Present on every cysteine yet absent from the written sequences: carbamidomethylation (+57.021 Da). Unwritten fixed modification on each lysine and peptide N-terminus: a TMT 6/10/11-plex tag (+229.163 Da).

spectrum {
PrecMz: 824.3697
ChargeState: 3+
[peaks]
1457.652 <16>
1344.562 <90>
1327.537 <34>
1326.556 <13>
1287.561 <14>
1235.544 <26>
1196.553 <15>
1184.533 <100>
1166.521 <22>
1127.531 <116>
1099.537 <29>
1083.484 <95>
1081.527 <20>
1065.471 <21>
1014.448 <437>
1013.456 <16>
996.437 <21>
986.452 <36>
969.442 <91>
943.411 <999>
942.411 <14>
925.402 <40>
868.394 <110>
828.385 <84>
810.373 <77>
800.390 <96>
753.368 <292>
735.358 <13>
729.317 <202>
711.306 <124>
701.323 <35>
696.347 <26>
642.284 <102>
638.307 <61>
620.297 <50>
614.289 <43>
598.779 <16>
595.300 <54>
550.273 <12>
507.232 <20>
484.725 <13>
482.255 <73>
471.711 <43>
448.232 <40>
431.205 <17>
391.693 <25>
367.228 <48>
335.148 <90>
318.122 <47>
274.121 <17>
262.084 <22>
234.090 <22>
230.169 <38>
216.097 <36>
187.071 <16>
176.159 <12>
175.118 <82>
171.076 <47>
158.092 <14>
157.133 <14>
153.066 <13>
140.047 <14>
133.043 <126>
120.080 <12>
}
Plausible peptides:
1. HDCSVN[Deamidated]ALCTNTDGTFICR: fairly confident
PTMs: deamidation on N6
Chemical formula: C97[13C]4H160N29[15N]O36S3
Calculated monoisotopic mass: 2470.0878 Da
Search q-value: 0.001
From protein: EGF-like domain-containing protein (NEMVEDRAFT_v1g80370, A7RGE4)
Residues: 425-443
Residues the ladder does not order: none
Peak identities: 120.080 = imm(F) | 133.043 = imm(C(cam)) | 158.092 = y1-NH3 | 175.118 = y1 | 187.071 = int N[Deamidated]A | 216.097 = int TN | 230.169 = whole tag | 234.090 = int CT-CO | 262.084 = int CT | 274.121 = int LC | 318.122 = y2-NH3 | 335.148 = y2 | 367.228 = b1 | 431.205 = y3-NH3 | 448.232 = y3 | 482.255 = b2 | 595.300 = y4 | 614.289 = a3 | 642.284 = b3 | 696.347 = y5 | 701.323 = a4 | 711.306 = b4-H2O | 729.317 = b4 | 735.358 = y6-H2O | 753.368 = y6 | 800.390 = a5 | 810.373 = b5-H2O | 828.385 = b5 | 868.394 = y7 | 925.402 = b6-H2O | 943.411 = b6 | 969.442 = y8 | 986.452 = a7 | 996.437 = b7-H2O | 1014.448 = b7 | 1065.471 = y9-H2O | 1083.484 = y9 | 1099.537 = a8 | 1127.531 = b8 | 1166.521 = y10-H2O | 1184.533 = y10 | 1287.561 = b9 | 1326.556 = y11-H2O | 1327.537 = y11-NH3 | 1344.562 = y11 | 1457.652 = y12

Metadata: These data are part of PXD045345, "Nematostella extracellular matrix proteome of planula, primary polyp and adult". Species: Nematostella vectensis. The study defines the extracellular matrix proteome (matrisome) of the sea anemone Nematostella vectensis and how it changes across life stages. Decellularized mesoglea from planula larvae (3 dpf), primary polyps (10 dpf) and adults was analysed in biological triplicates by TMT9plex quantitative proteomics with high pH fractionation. Conditions of this sample: material: decellularized mesoglea (extracellular matrix). The sample was digested using trypsin. Mass spectrometer used: Q Exactive.